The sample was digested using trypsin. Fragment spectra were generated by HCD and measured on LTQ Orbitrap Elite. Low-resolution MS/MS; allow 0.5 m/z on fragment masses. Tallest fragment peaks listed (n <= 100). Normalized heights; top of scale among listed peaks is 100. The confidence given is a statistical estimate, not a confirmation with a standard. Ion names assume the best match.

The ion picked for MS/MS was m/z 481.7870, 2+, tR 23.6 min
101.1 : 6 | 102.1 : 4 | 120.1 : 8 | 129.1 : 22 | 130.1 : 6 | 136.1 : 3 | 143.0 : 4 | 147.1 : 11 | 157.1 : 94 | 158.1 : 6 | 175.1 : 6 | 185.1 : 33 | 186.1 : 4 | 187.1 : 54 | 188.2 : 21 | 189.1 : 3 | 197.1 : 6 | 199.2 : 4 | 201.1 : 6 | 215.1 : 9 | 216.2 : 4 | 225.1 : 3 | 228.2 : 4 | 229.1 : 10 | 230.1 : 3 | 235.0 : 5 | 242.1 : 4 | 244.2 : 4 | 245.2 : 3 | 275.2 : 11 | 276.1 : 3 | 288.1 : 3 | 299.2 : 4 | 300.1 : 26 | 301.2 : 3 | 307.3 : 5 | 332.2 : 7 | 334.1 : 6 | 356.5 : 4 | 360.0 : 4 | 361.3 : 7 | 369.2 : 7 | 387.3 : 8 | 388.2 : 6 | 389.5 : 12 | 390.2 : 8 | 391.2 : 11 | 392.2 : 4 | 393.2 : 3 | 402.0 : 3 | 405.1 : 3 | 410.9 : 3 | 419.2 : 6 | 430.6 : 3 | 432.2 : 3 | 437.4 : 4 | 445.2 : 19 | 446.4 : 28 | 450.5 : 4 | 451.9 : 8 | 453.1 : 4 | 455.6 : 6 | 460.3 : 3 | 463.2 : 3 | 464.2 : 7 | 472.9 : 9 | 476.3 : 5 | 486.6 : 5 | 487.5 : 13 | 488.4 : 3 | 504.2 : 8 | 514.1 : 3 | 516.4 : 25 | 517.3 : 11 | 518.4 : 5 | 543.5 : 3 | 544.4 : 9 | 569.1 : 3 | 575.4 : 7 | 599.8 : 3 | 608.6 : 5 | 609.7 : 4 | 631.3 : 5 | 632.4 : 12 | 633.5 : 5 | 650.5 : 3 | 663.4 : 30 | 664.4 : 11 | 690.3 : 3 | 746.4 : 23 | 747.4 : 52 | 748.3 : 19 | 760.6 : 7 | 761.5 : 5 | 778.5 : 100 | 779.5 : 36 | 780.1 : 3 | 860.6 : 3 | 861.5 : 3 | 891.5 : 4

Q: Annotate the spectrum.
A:
y7: 778.5
a2: 157.1
y7 iso1: 779.5
b2: 185.1
y6: 663.4
y8^2: 446.4
b3: 300.1
y5: 516.4
y1-H2O: 129.1
y4: 445.2
y5 iso1: 517.3
y2: 275.2
y1: 147.1
y6 iso1: 664.4
precursor-H2O^2: 472.9
imm. F: 120.1
y8: 891.5

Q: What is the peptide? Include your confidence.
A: ALDFAGLKK
ID confidence: very strong

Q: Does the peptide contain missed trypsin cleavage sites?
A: Cleavage was missed after K8, for a total of 1.

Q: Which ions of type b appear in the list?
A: b2 and b3.

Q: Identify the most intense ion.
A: At m/z 778.5 the ion is y7, which denotes the last 7 residues (DFAGLKK), charge 1+.

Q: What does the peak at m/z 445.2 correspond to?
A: The ion at m/z 445.2 is y4, corresponding to the last 4 residues (GLKK), charge 1+.